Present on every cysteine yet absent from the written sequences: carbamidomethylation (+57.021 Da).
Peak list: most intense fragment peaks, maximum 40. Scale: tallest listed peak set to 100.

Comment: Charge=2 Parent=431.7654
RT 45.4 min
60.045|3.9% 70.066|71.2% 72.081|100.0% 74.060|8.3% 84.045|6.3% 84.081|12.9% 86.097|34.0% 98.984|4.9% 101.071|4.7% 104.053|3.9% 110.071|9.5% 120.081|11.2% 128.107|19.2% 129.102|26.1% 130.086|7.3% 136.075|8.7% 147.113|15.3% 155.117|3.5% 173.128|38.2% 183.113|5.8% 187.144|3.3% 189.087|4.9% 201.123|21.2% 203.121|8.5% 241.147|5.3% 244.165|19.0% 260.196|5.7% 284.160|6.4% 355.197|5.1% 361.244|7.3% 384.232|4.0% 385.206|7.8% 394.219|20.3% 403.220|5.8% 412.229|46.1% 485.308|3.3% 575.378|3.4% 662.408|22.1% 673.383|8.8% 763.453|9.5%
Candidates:
* VTSTLTIK (99%)
Modified residues: none; Matched intensity: 54%; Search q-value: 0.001; Observed mass: 861.516 Da
Fragment annotation: 147.113 is y1, 260.196 is y2, 361.244 is y3, 575.378 is y5, 662.408 is y6, 763.453 is y7, 201.123 is b2, 129.102 is y1-H2O, 130.086 is y1-NH3, 183.113 is b2-H2O, 173.128 is a2, 189.087 is int TS, 403.220 is int TSTL, 60.045 is immonium S, 72.081 is immonium V, 74.060 is immonium T, 84.081 is immonium K-NH3, 86.097 is immonium L/I

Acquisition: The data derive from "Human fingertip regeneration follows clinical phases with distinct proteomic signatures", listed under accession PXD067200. Species: Homo sapiens. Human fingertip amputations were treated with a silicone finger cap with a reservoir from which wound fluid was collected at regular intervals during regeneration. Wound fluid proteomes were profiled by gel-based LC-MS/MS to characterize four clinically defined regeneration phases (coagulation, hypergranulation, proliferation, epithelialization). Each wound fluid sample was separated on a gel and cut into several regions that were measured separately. Conditions of this sample: material: wound fluid; clinical group: fingertip amputation wound; treatment: silicone finger cap. Proteolytic enzyme: trypsin. MS instrument: Q Exactive HF.